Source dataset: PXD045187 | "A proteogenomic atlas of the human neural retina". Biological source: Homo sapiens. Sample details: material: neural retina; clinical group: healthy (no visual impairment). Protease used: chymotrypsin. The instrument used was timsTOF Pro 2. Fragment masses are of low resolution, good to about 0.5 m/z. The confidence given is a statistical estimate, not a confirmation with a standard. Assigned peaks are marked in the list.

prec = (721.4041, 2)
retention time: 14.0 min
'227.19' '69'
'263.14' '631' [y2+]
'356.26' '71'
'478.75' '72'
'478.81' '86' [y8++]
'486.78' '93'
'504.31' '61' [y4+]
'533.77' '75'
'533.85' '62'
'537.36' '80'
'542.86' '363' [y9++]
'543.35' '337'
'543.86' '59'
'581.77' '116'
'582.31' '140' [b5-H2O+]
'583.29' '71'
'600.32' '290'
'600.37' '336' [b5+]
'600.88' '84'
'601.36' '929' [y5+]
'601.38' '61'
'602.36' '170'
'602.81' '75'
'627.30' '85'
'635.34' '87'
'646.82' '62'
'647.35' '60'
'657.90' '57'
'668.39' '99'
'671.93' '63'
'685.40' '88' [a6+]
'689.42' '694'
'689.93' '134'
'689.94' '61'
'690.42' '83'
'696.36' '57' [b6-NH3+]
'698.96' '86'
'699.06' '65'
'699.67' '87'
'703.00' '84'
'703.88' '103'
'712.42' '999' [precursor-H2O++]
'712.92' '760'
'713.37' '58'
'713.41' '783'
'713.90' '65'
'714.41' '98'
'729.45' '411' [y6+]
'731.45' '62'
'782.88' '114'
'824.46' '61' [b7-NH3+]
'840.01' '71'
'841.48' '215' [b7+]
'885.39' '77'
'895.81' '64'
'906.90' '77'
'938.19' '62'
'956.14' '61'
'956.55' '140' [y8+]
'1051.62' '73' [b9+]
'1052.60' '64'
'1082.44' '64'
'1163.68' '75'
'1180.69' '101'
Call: ELDKNLKPIKPM(ox), 99%
Matched intensity: 42%
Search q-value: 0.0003
Measured neutral mass: 1440.794 Da
Peptide ends: one end was not made by the enzyme
Order not shown by the fragments: E1-D3, P11-M12